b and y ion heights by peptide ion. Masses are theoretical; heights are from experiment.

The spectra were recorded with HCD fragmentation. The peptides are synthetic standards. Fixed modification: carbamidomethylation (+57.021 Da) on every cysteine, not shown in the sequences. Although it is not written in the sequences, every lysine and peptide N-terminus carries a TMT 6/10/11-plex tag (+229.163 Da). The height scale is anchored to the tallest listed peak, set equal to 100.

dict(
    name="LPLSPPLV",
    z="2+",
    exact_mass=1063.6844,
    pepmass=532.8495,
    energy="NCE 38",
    Mz=[118.086, 231.170, 328.223, 343.254, 425.276, 440.307, 553.391, 640.423, 947.613],
    ab=[2, 6, 23, 66, 56, 6, 30, 100, 2],
    ion=["y1", "y2", "y3", "b1", "y4", "b2", "b3", "b4", "b7"]
)

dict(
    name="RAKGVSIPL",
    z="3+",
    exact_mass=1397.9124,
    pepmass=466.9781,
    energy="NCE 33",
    Mz=[229.155, 485.832, 529.348, 585.890, 1057.688],
    ab=[100, 4, 47, 38, 2],
    ion=["y2", "b5^2", "b6^2", "b7^2", "b6"]
)

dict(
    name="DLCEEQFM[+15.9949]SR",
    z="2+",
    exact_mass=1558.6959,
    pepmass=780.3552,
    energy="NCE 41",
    Mz=[175.119, 262.151, 345.197, 458.281, 618.312, 747.354, 876.397, 1004.456, 1151.524],
    ab=[58, 27, 100, 38, 54, 61, 70, 47, 52],
    ion=["y1", "y2", "b1", "b2", "b3", "b4", "b5", "b6", "b7"]
)

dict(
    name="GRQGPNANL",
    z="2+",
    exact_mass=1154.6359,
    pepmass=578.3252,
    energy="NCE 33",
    Mz=[132.102, 246.145, 287.192, 314.690, 317.182, 363.216, 420.238, 443.293, 455.756, 512.778, 528.278, 571.351, 585.299, 628.373, 725.426, 839.469, 910.506, 1024.549],
    ab=[4, 16, 2, 5, 3, 4, 29, 10, 29, 100, 5, 6, 4, 6, 1, 5, 5, 2],
    ion=["y1", "y2", "b1", "b4^2", "y3", "b5^2", "b6^2", "b2", "b7^2", "b8^2", "y5", "b3", "y6", "b4", "b5", "b6", "b7", "b8"]
)